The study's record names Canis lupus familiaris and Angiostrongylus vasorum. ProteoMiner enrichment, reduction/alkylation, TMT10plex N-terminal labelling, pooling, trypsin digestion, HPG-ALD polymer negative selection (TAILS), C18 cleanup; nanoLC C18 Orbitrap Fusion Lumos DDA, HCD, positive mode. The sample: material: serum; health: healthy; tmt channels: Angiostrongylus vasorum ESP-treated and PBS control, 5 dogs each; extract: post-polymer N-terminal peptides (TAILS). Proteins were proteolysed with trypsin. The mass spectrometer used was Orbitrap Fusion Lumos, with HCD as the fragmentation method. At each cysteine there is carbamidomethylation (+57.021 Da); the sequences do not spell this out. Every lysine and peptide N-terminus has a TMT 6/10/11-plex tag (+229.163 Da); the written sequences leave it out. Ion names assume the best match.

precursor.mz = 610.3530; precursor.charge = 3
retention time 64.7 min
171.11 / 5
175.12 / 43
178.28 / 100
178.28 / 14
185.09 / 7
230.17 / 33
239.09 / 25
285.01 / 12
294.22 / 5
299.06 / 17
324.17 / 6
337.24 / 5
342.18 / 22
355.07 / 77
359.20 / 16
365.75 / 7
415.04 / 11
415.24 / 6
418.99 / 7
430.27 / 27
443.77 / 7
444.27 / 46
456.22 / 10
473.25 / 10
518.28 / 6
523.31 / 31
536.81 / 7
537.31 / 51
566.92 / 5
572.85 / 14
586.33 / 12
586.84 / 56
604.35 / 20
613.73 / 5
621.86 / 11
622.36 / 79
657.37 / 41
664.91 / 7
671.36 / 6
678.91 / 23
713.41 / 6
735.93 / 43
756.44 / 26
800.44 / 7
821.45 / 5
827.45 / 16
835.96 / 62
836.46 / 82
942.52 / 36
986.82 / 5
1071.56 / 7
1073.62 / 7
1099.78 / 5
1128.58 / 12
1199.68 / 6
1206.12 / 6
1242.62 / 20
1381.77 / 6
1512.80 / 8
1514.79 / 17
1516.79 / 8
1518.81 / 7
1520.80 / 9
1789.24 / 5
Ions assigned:
175.12	y1+ +R
359.20	y3+ +PS
473.25	y4+ +N
586.33	y5+ +L
657.37	y6+ +A
756.44	y7+ +V
942.52	y8+ +W
1071.56	y9+ +E
1128.58	y10+ +G
1242.62	y11+ +N
294.22	b1++ +K
444.27	b4++ +NGE
1073.62	b5+ +W
537.31	b5++
586.84	b6++ +V
622.36	b7++ +A
678.91	b8++ +L
735.93	b9++ +N
342.18	y3-NH3+
456.22	y4-NH3+
604.35	prec-H2O+++
171.11	internal VA
185.09	internal PS
230.17	whole tag
Peptide: KNGEWVALNPSR (almost certain)
PTMs: only the fixed ones | Molecular formula: C76[13C]8H135N21[15N]2O22 | Monoisotopic mass: 1828.0361 Da | Precursor error: +0.6 ppm | Intensity explained: 48% | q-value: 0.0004 | Protein: Complement factor H (CFH, A0A8C0S2A6) | Position in protein: 67-78 | Observed mass: 1828.037 Da | Specificity: one end was not made by the enzyme | Order not fixed by the main ion series: P10-S11